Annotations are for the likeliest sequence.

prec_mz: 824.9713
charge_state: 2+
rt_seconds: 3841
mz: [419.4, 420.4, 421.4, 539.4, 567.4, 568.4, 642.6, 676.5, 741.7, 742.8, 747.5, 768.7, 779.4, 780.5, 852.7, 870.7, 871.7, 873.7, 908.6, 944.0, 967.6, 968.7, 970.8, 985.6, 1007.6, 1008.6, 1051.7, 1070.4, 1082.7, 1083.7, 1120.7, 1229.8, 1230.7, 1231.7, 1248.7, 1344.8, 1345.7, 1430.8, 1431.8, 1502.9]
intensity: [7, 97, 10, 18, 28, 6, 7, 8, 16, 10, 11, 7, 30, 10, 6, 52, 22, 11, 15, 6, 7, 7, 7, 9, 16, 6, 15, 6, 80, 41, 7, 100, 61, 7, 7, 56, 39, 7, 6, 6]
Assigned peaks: 1229.8 y10 | 420.4 b1 | 1082.7 y9 | 1230.7 y10 isotope | 1344.8 b9-NH3 | 870.7 y7 | 1083.7 y9 isotope | 1345.7 b9-NH3 isotope | 779.4 b4 | 567.4 b2 | 871.7 y7 isotope | 539.4 a2 | 741.7 y6 | 1007.6 b6 | 908.6 b5 | 421.4 b1 isotope | 780.5 b4 isotope | 985.6 y8 | 1120.7 b7 | 967.6 y8-H2O | 1248.7 b8 | 642.6 y5 | 852.7 y7-H2O | 1008.6 b6 isotope | 568.4 b2 isotope
Best candidate: (+304.21)-DFPDEVLQLIR
P(correct): 0.90
Calculated monoisotopic mass: 1647.9139 Da | Precursor error: +8.6 ppm | Matched intensity: 86% | Bond coverage: 8 of 10 | Measured neutral mass: 1647.928 Da | Order taken from the database: L9-R11

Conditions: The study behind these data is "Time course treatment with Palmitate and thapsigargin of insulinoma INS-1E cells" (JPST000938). Sample source (organism): Rattus rattus. The sample: material: INS-1E insulinoma cells; strain: INS-1E. Proteolytic enzyme: trypsin. Acquired on LTQ Orbitrap Velos with CID. The fragment scans are low resolution (about ±0.5 m/z).